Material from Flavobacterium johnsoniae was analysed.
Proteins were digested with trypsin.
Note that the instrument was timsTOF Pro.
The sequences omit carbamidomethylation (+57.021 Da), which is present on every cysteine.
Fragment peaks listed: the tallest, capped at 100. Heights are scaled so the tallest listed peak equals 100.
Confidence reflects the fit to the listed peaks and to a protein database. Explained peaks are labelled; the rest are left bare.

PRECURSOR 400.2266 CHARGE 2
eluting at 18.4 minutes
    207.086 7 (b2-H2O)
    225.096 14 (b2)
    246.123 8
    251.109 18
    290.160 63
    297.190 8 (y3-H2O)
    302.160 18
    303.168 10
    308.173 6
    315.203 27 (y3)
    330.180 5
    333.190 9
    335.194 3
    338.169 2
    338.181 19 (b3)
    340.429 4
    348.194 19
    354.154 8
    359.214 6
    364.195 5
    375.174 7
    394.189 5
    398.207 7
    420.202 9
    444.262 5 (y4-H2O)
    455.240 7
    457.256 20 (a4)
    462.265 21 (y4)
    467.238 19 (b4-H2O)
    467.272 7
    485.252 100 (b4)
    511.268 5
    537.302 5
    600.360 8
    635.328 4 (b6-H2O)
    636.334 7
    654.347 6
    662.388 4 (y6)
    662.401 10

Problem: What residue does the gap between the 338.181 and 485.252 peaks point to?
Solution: Gap of 147.071 observed, consistent with residue mass 147.068 for phenylalanine (F).

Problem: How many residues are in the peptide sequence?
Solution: Residue count: 7.

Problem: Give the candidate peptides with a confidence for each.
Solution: HSIFPAK
P(correct): 95%

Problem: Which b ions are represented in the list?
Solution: b2, b3 and b4.

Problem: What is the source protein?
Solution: Glutamate synthase domain-containing protein 2 (SAMN05444388_105155, A0A1M5NX10), residues 123 to 129 (shared; other genes: 1).

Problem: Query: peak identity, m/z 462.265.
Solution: You are looking at y4 at m/z 462.265, which corresponds to the last 4 residues (FPAK), charge 1+.

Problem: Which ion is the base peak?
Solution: m/z 485.252 is identified as b4, representing the first 4 residues (HSIF), charge 1+.